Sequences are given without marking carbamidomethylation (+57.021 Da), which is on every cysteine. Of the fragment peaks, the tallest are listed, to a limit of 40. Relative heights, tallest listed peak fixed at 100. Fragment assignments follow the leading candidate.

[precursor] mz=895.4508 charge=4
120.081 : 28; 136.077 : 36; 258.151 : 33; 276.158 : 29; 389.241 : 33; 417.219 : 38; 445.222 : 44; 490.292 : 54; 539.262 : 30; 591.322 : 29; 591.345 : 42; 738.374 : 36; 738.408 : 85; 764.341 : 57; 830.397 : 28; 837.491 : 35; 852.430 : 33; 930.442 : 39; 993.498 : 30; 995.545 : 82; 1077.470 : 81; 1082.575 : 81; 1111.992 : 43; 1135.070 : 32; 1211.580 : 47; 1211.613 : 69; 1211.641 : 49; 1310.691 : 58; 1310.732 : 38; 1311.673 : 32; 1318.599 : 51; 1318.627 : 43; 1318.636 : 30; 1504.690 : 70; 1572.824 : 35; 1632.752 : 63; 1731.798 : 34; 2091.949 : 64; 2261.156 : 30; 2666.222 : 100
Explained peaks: y2+ 276.158, y3+ 389.241, y4+ 490.292, y5+ 591.345, y6+ 738.408, y9+ 995.545, y10+ 1082.575, y11+ 1211.613, y12+ 1310.691, y14+ 1572.824, y21+ 2261.156, b6+ 764.341, b9+ 1077.470, b11+ 1318.599, b12+ 1504.690, b14+ 1632.752, b15+ 1731.798, b17++ 930.442, immonium F 120.081, immonium Y 136.077
Candidate peptides:
- VFNCKDPSEIQWGAVGAFYVVESTGVFTTIEK - 99%
Formula: C164H244N38O50S
Theoretical neutral mass: 3577.7439 Da
Precursor mass error: +8.4 ppm
Protein's organism: Strongyloides stercoralis

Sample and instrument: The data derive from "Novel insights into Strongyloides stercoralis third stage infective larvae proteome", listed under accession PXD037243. This sample is of Strongyloides stercoralis origin. Conditions of this sample: material: infective third-stage larvae (iL3); time: 3 days agar plate culture; extract: RapiGest SF in TEAB lysate, tryptic digest. The digest was prepared with trypsin. Run on TripleTOF 5600.